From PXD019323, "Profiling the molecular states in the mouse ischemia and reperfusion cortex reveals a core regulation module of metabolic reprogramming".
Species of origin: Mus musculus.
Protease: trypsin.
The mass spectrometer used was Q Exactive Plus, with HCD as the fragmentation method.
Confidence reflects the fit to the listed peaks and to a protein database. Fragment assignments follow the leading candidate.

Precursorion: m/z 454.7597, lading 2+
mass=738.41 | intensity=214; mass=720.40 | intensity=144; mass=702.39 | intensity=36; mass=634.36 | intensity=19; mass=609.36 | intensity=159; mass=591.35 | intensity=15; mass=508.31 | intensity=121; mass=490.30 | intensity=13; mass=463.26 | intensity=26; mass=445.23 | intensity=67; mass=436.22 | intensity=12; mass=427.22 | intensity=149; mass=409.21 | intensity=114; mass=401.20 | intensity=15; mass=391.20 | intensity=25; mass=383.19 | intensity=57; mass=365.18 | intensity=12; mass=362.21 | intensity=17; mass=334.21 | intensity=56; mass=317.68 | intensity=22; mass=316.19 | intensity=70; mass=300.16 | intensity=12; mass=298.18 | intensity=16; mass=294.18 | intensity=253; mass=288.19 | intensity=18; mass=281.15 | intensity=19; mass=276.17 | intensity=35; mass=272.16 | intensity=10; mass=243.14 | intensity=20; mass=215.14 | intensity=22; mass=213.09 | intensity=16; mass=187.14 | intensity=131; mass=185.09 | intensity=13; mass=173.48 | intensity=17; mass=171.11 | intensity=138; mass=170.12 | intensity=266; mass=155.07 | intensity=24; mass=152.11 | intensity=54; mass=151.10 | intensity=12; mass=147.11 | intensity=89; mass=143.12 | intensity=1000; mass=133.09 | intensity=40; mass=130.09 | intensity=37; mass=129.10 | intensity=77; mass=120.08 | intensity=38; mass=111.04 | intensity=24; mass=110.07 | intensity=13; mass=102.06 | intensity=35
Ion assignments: 147.11 y1 +K | 294.18 y2 +F | 508.31 y3 +K(+86.04) | 609.36 y4 +T | 738.41 y5 +E | 171.11 b2 +GL | 300.16 b3 +E | 401.20 b4 +T | 129.10 y1-H2O | 130.09 y1-NH3 | 276.17 y2-H2O | 490.30 y3-H2O | 591.35 y4-H2O | 720.40 y5-H2O | 383.19 b4-H2O | 143.12 a2 | 272.16 a3 | 215.14 internal LE-CO | 243.14 internal LE | 288.19 internal TK(+86.04)-CO | 298.18 internal TK(+86.04)-H2O | 316.19 internal TK(+86.04) | 334.21 internal K(+86.04)F-CO | 362.21 internal K(+86.04)F | 427.22 internal ETK(+86.04)-H2O | 445.23 internal ETK(+86.04) | 463.26 internal TK(+86.04)F | 102.06 imm. E | 120.08 imm. F
Best match: GLETK(+86.04)FK
Reliability: 90%
Calculated mass: 907.5015 Da | Cleavages seen: 5 of 6 | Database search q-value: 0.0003 | Organism: Mus musculus